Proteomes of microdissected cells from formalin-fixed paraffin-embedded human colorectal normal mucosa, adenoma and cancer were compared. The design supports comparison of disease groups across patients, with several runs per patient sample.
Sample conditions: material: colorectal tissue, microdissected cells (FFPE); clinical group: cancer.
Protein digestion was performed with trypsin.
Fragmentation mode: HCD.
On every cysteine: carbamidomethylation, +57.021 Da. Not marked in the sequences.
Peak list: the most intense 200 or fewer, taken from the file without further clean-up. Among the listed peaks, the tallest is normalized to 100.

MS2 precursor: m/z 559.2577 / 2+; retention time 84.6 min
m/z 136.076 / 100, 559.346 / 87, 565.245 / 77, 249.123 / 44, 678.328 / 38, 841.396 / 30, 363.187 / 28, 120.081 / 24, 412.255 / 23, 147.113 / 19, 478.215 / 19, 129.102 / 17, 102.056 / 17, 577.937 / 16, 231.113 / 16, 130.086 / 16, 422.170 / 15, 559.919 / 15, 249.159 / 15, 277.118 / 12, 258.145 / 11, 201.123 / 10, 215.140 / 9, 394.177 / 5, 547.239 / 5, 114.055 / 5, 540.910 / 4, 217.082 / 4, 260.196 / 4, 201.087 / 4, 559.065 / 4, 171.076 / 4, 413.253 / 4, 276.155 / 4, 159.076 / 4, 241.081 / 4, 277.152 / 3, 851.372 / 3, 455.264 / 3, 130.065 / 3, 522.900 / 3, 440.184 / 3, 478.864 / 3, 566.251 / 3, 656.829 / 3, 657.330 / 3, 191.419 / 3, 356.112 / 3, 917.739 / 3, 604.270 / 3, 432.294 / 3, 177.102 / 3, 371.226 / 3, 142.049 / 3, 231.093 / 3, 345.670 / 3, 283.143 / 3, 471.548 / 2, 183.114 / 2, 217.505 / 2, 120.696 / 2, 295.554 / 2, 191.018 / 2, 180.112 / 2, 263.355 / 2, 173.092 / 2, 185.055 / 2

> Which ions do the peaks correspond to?
  147.113 y1
  276.155 y2
  363.187 y3
  478.215 y4
  565.245 y5
  678.328 y6
  841.396 y7
  277.118 b2
  440.184 b3
  129.102 y1-H2O
  130.086 y1-NH3
  258.145 y2-H2O
  547.239 y5-H2O
  422.170 b3-H2O
  102.056 a1
  249.123 a2
  183.114 internal LS-H2O
  201.123 internal LS
  217.082 internal SE
  249.159 internal YL-CO
  277.152 internal YL
  120.081 Imm-F
  136.076 Imm-Y
  566.251 y5+i

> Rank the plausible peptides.
EFYLSN(+0.98)SEK (confidence 99%)

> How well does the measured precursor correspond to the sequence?
A theoretical m/z of 559.2560 puts the error at +3.0 ppm.

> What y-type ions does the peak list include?
y1, y2, y3, y4, y5, y6 and y7.

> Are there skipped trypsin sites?
None present.